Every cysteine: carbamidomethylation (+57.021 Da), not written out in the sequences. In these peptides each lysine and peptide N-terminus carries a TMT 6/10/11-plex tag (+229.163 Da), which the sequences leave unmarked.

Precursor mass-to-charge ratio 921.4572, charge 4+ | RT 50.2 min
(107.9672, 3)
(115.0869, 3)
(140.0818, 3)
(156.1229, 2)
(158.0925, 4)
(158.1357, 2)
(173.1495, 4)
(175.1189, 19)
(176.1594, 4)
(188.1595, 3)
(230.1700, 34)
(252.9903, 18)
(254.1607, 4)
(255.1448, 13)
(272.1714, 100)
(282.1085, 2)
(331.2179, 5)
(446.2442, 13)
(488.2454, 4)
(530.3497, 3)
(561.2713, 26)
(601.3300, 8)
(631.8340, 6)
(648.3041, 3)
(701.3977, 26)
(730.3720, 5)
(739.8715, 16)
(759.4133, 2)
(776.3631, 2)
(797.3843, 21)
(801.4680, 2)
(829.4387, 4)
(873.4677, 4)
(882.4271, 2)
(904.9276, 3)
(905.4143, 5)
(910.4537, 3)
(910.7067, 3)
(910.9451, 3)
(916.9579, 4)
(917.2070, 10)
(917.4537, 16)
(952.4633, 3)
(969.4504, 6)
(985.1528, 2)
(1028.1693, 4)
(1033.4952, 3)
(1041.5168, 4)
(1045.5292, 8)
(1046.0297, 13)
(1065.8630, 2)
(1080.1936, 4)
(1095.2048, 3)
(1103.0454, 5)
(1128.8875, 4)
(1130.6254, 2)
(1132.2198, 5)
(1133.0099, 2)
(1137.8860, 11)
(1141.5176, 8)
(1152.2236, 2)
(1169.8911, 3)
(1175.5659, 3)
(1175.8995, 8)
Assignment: TDDSQEKTDDSQETQDSQKVELSEPR (prob. 99%)
Mods: only the fixed ones; Calculated monoisotopic mass: 3681.8062 Da; Error: -1.8 ppm; Intensity explained: 79%; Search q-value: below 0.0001; Protein match: DNA replication licensing factor MCM3 (Mcm3, P25206); Position in protein: 722-747
Labelled peaks:
175.12  y1
272.17  y2
488.25  y4
601.33  y5
730.37  y6
829.44  y7
701.40  y10^2+
873.47  y13^2+
1045.53  y16^2+
1103.05  y17^2+
1041.52  y23^3+
331.22  b1
446.24  b2
561.27  b3
648.30  b4
776.36  b5
631.83  b7^2+
739.87  b9^2+
797.38  b10^2+
904.93  b12^2+
969.45  b13^2+
1141.52  b16^2+
985.15  b20^3+
1028.17  b21^3+
1065.86  b22^3+
1137.89  b24^3+
158.09  y1-NH3
254.16  y2-H2O
255.14  y2-NH3
1133.01  b16-NH3^2+
916.96  prec-H2O^4+
917.21  prec-NH3^4+
230.17  intact tag
917.45  prec-NH3^4+ 13C
1046.03  y16^2+ 13C

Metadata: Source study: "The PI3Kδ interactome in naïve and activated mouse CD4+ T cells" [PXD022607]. Species of origin: Mus musculus. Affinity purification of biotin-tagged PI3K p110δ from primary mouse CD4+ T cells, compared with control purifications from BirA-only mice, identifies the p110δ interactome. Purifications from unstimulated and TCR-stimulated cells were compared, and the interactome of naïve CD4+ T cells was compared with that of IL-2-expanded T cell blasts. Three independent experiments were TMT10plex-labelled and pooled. Sample details: material: CD4+ T cell blasts; extract: streptavidin affinity purification; mixed: p110δ-AviTag vs control pull-down, unstimulated vs TCR-stimulated. Protein cleavage by trypsin. Spectra were recorded on Q Exactive Plus using HCD fragmentation.